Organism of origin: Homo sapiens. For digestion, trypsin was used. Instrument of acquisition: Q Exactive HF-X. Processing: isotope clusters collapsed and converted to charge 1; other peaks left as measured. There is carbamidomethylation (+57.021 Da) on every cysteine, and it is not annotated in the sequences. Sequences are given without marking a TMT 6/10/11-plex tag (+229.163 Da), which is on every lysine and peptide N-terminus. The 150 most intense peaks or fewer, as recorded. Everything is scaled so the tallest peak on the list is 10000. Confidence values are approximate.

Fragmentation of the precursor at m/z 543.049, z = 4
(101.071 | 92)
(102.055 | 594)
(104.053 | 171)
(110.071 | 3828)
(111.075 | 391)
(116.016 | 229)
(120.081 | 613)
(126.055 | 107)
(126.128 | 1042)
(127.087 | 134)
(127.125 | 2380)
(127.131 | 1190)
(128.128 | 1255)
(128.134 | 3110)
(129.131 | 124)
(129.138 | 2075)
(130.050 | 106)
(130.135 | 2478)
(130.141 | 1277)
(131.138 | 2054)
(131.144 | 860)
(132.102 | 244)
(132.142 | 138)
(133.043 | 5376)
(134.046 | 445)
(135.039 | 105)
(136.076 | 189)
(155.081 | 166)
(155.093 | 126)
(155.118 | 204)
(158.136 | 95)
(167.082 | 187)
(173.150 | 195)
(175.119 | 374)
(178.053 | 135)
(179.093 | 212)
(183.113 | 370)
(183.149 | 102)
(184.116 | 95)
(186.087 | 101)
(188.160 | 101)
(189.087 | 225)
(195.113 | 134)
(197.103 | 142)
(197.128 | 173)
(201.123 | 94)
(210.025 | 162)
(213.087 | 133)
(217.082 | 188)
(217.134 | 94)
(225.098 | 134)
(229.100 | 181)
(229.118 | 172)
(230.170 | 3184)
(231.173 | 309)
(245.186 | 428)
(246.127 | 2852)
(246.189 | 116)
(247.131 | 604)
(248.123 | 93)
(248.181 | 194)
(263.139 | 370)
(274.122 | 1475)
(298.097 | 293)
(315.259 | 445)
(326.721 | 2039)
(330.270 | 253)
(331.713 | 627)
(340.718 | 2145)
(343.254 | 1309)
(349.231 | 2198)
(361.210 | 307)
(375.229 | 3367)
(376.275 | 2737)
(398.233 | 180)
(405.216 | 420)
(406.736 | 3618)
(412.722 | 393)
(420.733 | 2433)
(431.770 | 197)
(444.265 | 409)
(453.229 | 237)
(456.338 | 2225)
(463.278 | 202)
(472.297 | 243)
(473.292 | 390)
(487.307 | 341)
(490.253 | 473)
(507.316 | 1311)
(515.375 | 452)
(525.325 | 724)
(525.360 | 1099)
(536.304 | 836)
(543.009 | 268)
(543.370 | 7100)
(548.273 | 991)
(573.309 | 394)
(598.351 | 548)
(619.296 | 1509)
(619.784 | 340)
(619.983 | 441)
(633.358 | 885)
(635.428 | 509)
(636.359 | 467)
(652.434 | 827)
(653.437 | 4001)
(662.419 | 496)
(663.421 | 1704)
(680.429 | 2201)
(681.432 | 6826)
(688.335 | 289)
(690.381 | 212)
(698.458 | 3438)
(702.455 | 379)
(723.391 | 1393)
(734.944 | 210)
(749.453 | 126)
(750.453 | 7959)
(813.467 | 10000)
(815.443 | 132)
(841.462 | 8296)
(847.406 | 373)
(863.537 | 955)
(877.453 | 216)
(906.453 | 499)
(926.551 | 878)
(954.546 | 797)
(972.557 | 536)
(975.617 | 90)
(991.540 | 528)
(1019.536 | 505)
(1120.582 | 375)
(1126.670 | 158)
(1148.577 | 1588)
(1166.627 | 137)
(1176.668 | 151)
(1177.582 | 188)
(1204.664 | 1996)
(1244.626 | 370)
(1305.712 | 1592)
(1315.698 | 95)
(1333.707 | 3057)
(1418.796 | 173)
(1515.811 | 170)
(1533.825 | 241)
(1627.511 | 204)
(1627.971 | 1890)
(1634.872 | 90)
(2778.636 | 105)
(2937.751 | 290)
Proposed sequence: MEEIDKEISEMK 0.90
Mods: only the fixed ones; Molecular formula: C85[13C]12H164N17[15N]3O30S2; Calculated mass: 2168.1677 Da; Bond coverage: 10 of 11; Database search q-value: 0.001; Protein's organism: Homo sapiens; Residues the ladder does not order: I4-D5
Matched peaks: 376.275 -> y(1), 507.316 -> y(2), 636.359 -> y(3), 723.391 -> y(4), 361.210 -> b(1), 490.253 -> b(2), 619.296 -> b(3), 847.406 -> b(5), 1204.664 -> b(6), 1333.707 -> b(7), 1533.825 -> b(9), 1315.698 -> b(7)-H2O, 1515.811 -> b(9)-H2O, 1176.668 -> a(6), 1305.712 -> a(7), 102.055 -> Imm-E, 104.053 -> Imm-M, 230.170 -> whole tag, 126.128 -> reporter, 127.125 -> reporter, 127.131 -> reporter, 128.128 -> reporter, 128.134 -> reporter, 129.131 -> reporter, 129.138 -> reporter, 130.135 -> reporter, 130.141 -> reporter, 131.138 -> reporter, 131.144 -> reporter, 132.142 -> reporter isotope, 231.173 -> whole tag isotope